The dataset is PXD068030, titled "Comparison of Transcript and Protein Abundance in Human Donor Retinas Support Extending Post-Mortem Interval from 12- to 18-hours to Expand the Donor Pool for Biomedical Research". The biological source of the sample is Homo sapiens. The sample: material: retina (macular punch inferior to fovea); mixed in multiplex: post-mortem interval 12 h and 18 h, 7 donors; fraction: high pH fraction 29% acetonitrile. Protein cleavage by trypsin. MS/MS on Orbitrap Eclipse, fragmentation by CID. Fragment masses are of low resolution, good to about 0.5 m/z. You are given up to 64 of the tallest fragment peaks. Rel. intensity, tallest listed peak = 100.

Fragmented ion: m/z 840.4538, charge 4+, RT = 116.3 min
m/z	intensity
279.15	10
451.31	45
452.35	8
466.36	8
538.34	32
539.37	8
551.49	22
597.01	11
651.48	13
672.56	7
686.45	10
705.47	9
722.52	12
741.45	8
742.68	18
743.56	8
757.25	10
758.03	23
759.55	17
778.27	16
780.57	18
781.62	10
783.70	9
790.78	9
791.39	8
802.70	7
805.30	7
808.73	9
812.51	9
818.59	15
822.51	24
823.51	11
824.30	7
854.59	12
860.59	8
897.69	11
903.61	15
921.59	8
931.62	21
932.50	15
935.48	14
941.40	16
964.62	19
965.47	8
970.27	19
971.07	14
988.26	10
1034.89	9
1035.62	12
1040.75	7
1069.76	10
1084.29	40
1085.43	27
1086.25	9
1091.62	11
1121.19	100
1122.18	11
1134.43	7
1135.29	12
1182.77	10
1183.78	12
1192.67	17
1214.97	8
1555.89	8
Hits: {"(+304.21)-ALTDLLC(+57.02)TPEVSQELYDLNVELSK(+304.21)": 0.99}
Monoisotopic mass: 3357.7875 Da; Bond coverage: 14 of 23; Taxon: Homo sapiens; Neutral mass: 3357.786 Da; Residues whose order the peaks leave open: A1-D4, E10-V11, S12-L15, D17-L18, N19-V20
Identified fragments: {"451.31": "y1", "452.35": "y1 M+1", "466.36": "b6²⁺", "538.34": "y2", "539.37": "y2 M+1", "597.01": "b8²⁺", "651.48": "y3", "705.47": "b4", "780.57": "y4", "781.62": "y4 M+1", "818.59": "b5", "903.61": "a6", "921.59": "y13²⁺", "931.62": "b6 or b14²⁺", "988.26": "b15²⁺", "1035.62": "y15²⁺", "1069.76": "b16²⁺", "1084.29": "y16²⁺", "1091.62": "b7", "1183.78": "b18²⁺", "1192.67": "b8", "1214.97": "y18²⁺"}